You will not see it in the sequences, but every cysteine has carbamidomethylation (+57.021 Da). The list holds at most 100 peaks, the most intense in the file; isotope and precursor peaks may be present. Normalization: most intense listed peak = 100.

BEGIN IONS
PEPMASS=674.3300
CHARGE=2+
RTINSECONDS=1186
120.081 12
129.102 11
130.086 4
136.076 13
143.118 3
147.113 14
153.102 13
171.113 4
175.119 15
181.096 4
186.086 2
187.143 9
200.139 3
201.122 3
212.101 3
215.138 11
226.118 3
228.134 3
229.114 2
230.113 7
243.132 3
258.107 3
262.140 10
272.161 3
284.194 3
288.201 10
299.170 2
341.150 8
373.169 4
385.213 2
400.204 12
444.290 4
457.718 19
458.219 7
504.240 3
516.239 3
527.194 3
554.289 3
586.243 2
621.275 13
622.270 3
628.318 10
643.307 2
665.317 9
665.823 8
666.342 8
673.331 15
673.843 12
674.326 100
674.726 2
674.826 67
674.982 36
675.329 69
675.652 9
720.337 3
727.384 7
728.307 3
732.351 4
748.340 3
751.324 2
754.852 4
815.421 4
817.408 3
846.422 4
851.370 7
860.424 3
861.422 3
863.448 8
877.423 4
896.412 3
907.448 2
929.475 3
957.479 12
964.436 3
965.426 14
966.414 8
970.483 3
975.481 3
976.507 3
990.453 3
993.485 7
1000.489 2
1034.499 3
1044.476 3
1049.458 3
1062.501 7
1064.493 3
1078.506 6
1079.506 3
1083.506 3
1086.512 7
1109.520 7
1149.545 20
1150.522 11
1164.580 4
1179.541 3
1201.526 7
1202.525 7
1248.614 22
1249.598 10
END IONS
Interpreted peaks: 147.113: y1, 262.140: y2, 621.275: y5, 720.337: y6, 851.370: y7, 965.426: y8, 1078.506: y9, 1149.545: y10, 1248.614: y11, 628.318: b6, 727.384: b7, 957.479: b9, 1086.512: b10, 1201.526: b11, 129.102: y1-H2O, 130.086: y1-NH3, 373.169: y3-H2O, 181.096: b2-H2O, 171.113: a2, 929.475: a9, 665.317: p-H2O^2, 674.326: p^2, 284.194: VAI internal, 299.170: AIN internal, 665.823: p-H2O^2 iso1, 674.826: p^2 iso1, 675.329: p^2 iso2, 1079.506: y9 iso1, 1202.525: b11 iso1
Candidates, best first:
- (+42.01)-GVAINMVTEEDK: 99%
Modifications: acetylation on the N-terminus | Precursor error: +4.9 ppm | Intensity explained: 52% | Bond coverage: 10 of 11 | Organism: Homo sapiens

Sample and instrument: Species of origin: Homo sapiens. Recorded for this sample: run type: fraction series; strain: HEK293; material: cells; fraction: 07. Digestion enzyme: trypsin. How were the ions fragmented? By HCD.